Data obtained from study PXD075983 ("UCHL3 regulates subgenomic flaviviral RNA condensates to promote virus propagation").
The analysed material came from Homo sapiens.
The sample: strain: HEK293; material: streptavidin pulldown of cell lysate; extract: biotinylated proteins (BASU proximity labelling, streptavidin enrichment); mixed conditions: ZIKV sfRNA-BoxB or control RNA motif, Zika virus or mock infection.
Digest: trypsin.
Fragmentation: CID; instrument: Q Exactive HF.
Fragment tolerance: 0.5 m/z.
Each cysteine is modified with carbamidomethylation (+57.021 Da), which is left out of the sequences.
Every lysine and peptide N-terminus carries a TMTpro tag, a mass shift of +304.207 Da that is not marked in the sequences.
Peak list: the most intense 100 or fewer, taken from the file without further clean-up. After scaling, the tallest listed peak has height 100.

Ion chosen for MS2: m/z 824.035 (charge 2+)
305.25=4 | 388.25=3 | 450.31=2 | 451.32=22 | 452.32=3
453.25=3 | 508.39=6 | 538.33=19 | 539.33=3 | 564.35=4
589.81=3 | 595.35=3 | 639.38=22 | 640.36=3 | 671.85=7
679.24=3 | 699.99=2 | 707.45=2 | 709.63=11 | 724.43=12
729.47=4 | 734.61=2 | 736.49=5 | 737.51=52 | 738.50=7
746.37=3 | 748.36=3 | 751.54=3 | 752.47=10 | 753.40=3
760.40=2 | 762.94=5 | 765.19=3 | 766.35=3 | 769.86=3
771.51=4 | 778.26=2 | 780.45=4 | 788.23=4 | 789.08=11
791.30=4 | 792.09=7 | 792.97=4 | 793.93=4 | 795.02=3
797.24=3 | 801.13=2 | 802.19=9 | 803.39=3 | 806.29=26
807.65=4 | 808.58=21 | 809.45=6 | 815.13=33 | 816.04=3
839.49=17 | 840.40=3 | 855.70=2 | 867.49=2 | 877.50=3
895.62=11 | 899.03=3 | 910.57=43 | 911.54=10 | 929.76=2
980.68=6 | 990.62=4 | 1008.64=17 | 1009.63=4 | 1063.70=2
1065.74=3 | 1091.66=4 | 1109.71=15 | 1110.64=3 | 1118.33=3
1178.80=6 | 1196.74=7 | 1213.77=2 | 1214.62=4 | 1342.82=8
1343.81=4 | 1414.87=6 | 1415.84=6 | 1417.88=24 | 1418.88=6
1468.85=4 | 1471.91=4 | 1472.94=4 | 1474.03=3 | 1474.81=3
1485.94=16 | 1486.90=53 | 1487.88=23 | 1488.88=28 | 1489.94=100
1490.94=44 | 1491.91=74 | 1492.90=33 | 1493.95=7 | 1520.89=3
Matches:
1. KASLTSK	50%
2. KASITSK	50%
Leucine and isoleucine cannot be told apart here.
Measured neutral mass: 1646.055 Da
Assigned peaks (first sequence): 451.32 y1; 452.32 y1 M+1; 538.33 y2; 539.33 y2 M+1; 639.38 y3; 640.36 y3 M+1; 709.63 a1; 737.51 b1; 738.50 b1 M+1; 752.47 y4; 753.40 y4 M+1; 808.58 b2; 809.45 b2 M+1; 815.13 precursor-H2O(2+); 839.49 y5; 840.40 y5 M+1; 867.49 a3; 877.50 b3-H2O; 895.62 b3; 910.57 y6; 911.54 y6 M+1; 980.68 a4; 990.62 b4-H2O; 1008.64 b4; 1009.63 b4 M+1; 1091.66 b5-H2O; 1109.71 b5; 1110.64 b5 M+1; 1178.80 b6-H2O; 1196.74 b6